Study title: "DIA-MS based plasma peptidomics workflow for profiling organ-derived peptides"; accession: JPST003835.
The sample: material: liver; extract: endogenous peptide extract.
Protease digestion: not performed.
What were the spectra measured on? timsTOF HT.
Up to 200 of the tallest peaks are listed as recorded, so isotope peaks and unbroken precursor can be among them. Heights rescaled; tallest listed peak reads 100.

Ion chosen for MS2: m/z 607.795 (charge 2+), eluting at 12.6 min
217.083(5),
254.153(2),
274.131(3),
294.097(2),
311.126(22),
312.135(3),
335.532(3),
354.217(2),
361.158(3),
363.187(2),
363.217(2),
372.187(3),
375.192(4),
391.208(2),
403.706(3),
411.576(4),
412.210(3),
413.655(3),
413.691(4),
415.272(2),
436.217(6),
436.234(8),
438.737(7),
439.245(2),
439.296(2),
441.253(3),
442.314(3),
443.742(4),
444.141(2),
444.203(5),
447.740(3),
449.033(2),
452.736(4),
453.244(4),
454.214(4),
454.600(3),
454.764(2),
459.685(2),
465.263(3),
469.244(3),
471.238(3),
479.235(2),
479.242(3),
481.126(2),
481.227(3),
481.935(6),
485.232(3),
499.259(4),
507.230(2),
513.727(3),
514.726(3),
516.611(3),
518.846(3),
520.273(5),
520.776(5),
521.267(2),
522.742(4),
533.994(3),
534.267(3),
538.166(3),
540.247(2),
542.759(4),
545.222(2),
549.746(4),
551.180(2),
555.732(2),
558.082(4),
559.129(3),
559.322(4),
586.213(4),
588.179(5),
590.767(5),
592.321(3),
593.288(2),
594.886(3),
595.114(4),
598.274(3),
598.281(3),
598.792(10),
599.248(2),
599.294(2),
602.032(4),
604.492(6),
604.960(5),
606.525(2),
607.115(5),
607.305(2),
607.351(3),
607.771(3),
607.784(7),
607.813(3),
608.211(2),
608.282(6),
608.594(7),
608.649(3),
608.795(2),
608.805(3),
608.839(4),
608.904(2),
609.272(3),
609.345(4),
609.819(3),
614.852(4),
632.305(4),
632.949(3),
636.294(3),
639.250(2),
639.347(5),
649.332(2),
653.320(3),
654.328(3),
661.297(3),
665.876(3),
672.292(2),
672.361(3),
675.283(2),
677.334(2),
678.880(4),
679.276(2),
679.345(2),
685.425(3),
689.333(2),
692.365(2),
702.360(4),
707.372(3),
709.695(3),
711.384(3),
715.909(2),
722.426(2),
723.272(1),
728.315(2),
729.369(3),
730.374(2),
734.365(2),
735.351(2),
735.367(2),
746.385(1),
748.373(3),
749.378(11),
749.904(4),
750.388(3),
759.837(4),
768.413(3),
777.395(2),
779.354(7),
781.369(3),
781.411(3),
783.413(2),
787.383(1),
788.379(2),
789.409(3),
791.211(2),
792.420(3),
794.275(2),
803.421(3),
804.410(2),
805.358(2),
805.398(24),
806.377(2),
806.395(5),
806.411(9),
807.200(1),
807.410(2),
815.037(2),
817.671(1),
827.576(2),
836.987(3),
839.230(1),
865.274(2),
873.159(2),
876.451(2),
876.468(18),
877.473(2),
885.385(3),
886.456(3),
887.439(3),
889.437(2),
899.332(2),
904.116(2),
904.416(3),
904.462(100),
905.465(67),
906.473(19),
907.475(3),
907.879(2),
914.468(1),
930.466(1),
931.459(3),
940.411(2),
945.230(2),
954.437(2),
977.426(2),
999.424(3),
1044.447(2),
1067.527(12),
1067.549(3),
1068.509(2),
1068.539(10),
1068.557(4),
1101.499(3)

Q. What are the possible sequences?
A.
#1 GIQHPGSAGVYE | 0.99

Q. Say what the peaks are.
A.
y2 +YE: 311.126
y8: 779.354
y10^2 +QH: 522.742
b4: 436.234
b7 +PGS: 677.334
b8 +A: 748.373
b9 +G: 805.398
b10 +V: 904.462
b10^2: 452.736
b11 +Y: 1067.527
b11^2: 534.267
b9-H2O: 787.383
b9-NH3: 788.379
b10-H2O: 886.456
b10-NH3: 887.439
a9: 777.395
a10: 876.468
precursor-H2O^2: 598.792
int PGSAGV: 469.244
precursor-H2O^2 isotope: 599.294
b9 isotope: 806.395
a10 isotope: 877.473
b10 isotope: 905.465
b10 2nd isotope: 906.473
b10 3rd isotope: 907.475
b11 isotope: 1068.539

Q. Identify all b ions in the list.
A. b4, b7, b8, b9, b10 and b11.

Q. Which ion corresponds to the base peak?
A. Assignment for m/z 904.462: b10, i.e. the first 10 residues (GIQHPGSAGV), charge 1+.